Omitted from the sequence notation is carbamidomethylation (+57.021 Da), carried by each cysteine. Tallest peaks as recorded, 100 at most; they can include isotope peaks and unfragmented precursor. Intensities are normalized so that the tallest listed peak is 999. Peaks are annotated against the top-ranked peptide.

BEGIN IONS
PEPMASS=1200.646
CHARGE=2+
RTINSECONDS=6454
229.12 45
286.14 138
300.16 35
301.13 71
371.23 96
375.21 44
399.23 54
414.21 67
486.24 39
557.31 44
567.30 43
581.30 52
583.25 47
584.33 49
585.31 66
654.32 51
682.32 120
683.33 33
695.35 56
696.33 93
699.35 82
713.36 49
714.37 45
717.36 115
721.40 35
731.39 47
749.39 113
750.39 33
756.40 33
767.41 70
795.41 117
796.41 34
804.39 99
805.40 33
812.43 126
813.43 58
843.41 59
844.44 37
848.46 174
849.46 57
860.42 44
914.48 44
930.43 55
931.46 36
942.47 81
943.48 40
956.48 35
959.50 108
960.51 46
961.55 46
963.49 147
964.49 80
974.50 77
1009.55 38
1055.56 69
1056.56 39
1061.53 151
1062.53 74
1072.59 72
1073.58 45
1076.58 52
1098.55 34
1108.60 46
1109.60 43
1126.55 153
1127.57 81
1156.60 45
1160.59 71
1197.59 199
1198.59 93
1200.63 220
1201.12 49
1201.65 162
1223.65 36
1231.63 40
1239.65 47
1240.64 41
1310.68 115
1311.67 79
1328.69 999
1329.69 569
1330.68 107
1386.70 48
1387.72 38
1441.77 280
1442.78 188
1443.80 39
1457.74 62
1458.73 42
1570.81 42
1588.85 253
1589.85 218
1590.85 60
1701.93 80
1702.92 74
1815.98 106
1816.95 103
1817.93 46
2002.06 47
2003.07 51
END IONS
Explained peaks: 717.36 (y6), 804.39 (y7 +S), 974.50 (y9 +GL), 1061.53 (y10 +S), 1160.59 (y11 +V), 1231.63 (y12 +A), 1328.69 (y13 +P), 1441.77 (y14 +L), 721.40 (y14^2), 1588.85 (y15 +F), 1701.93 (y16 +L), 1815.98 (y17 +N), 2002.06 (y18 +W), 229.12 (b2 +VE), 286.14 (b3 +G), 399.23 (b4 +L), 585.31 (b5 +W), 699.35 (b6 +N), 812.43 (b7 +L), 959.50 (b8 +F), 1072.59 (b9 +L), 956.48 (y9-H2O), 1310.68 (y13-H2O), 1570.81 (y15-H2O), 567.30 (b5-H2O), 682.32 (b6-NH3), 795.41 (b7-NH3), 942.47 (b8-NH3), 1055.56 (b9-NH3), 1223.65 (b11-NH3), 371.23 (a4), 557.31 (a5), 1200.63 (parent^2), 300.16 (int(EGL)), 301.13 (int(WN)), 375.21 (int(NLF)), 414.21 (int(LWN)), 486.24 (int(EGLW)), 683.33 (b6-NH3 M+1), 796.41 (b7-NH3 M+1), 805.40 (y7 M+1), 813.43 (b7 M+1), 943.48 (b8-NH3 M+1), 960.51 (b8 M+1), 1056.56 (b9-NH3 M+1), 1062.53 (y10 M+1), 1311.67 (y13-H2O M+1), 1329.69 (y13 M+1), 1330.68 (y13 M+2), 1442.78 (y14 M+1), 1589.85 (y15 M+1), 1590.85 (y15 M+2), 2003.07 (y18 M+1)
Rank 1: VEGLWNLFLPAVSGLSHVDYAL - firm
Modifications: none
Molecular formula: C114H170N26O31
Calculated monoisotopic mass: 2399.2525 Da
Share of listed intensity explained: 66%
Bonds covered: 14 of 21
Source protein: Acyl-CoA dehydrogenase family member 11 (ACAD11, Q709F0)
Organism: Homo sapiens

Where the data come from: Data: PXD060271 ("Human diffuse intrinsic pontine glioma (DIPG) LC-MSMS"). Source organism: Homo sapiens. Conditions of this sample: material: cells; extract: anti-Flag immunoprecipitation. Proteins were cut into peptides with trypsin. Which instrument and fragmentation? Q Exactive HF and HCD.